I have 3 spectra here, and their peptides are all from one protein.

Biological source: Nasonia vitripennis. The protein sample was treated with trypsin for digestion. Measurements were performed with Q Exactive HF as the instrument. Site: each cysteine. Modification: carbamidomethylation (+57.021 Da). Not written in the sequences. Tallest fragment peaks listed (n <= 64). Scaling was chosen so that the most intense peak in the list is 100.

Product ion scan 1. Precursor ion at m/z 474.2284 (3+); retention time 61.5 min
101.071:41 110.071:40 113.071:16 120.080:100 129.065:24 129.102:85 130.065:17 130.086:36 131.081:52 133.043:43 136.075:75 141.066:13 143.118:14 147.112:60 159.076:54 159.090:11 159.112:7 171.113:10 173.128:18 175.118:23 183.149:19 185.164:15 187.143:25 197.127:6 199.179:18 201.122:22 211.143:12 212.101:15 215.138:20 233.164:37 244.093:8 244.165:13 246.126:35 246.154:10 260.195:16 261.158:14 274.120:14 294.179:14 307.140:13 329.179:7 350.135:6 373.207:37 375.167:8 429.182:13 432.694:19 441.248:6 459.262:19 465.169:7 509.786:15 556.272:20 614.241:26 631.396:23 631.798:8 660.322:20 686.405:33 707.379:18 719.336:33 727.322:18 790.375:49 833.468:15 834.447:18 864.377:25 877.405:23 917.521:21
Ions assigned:
m/z 147.11: y1+ +K
m/z 307.14: y2+ +C
m/z 614.24: y4+ +FC
m/z 727.32: y5+ +I
m/z 864.38: y6+ +H
m/z 432.69: y6++
m/z 631.80: y10++
m/z 660.32: y11++ +G
m/z 159.08: b2+ +TG
m/z 129.10: y1-H2O+
m/z 130.09: y1-NH3+
m/z 141.07: b2-H2O+
m/z 212.10: b3-H2O+
m/z 131.08: a2+
m/z 244.09: internal GAD
m/z 110.07: immonium H
m/z 120.08: immonium F
m/z 133.04: immonium C(cam)
Best hit: TGADLVHIFCCK
Confidence in the match: secure, 99%
Another precursor seems to contribute: ASAYDFFK, 2+, precursor 474.73. Ions: y2+ 294.18, y3+ 441.25, y4+ 556.27, y5+ 719.34, y6+ 790.38, y7+ 877.41

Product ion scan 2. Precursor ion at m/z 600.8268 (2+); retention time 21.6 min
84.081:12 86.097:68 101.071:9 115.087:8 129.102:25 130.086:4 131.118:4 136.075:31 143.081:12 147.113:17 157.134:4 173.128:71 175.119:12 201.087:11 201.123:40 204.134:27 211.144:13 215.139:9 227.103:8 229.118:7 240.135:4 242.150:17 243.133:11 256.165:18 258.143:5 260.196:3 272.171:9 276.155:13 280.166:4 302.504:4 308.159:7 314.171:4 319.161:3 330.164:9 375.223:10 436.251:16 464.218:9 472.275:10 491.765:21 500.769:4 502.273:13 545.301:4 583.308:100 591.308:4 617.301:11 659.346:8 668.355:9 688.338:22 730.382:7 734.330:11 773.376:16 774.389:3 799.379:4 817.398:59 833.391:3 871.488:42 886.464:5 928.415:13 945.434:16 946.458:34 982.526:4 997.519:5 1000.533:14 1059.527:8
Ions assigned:
m/z 147.11: y1+ +K
m/z 204.13: y2+ +G
m/z 319.16: y3+ +D
m/z 871.49: y8+
m/z 436.25: y8++
m/z 1000.53: y9+ +E
m/z 500.77: y9++
m/z 201.12: b2+ +TV
m/z 330.16: b3+ +E
m/z 997.52: b9+
m/z 129.10: y1-H2O+
m/z 130.09: y1-NH3+
m/z 982.53: y9-H2O+
m/z 491.77: y9-H2O++
m/z 173.13: a2+
m/z 314.17: internal VVD
m/z 84.08: immonium K-NH3
Best hit: TVEPEKVVDGK
Confidence in the match: secure, 99%
Another precursor seems to contribute: AALESANTTAPR, 2+, precursor 601.31. Ions: b2+ 143.08, y1+ 175.12, b3+ 256.17, y2+ 272.17, y5+ 545.30, y6+ 659.35, y7+ 730.38, y9+ 946.46

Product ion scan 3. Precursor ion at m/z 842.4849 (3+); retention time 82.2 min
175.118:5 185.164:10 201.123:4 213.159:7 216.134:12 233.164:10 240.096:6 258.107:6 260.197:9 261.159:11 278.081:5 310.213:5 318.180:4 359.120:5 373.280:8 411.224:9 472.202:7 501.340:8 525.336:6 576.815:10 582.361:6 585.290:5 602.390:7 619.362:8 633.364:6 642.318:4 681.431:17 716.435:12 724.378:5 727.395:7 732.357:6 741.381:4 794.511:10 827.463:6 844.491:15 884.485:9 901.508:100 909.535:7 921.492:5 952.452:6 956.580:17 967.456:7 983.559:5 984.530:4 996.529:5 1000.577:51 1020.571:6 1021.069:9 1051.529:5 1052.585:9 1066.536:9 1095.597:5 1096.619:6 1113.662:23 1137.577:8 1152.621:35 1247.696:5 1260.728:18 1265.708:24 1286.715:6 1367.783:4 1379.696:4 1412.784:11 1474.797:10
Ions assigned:
m/z 260.20: y2+ +IK
m/z 373.28: y3+ +L
m/z 501.34: y4+ +Q
m/z 602.39: y5+ +T
m/z 716.44: y6+ +N
m/z 844.49: y7+ +Q
m/z 901.51: y8+ +G
m/z 1000.58: y9+ +V
m/z 1113.66: y10+ +L
m/z 1260.73: y11+ +F
m/z 582.36: b6+
m/z 681.43: b7+ +V
m/z 794.51: b8+ +I
m/z 909.54: b9+ +D
m/z 1095.60: b11+ +AD
m/z 1152.62: b12+ +G
m/z 576.82: b12++
m/z 1265.71: b13+ +L
m/z 633.36: b13++
m/z 1412.78: b14+ +F
m/z 827.46: y7-NH3+
m/z 884.49: y8-NH3+
m/z 983.56: y9-NH3+
m/z 1096.62: y10-NH3+
m/z 1020.57: y19-NH3++
m/z 1247.70: b13-H2O+
m/z 216.13: a3+
m/z 185.16: internal LV-CO
m/z 213.16: internal LV
m/z 233.16: internal LF-CO
m/z 261.16: internal LF
m/z 310.21: internal PLV
m/z 318.18: internal GLF
m/z 359.12: internal DADG
m/z 1021.07: y19-NH3++ 13C
Best hit: GVSKPLVIDADGLFLVGQNTQLIK
Confidence in the match: secure, 99%

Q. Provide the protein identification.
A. ATP-dependent (S)-NAD(P)H-hydrate dehydratase (100120400, A0A7M7PZB0).

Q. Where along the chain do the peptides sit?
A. TGADLVHIFCCK (76-87), GVSKPLVIDADGLFLVGQNTQLIK (150-173), TVEPEKVVDGK (198-208).

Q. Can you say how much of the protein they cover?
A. 14%, that is 47 of 327 residues.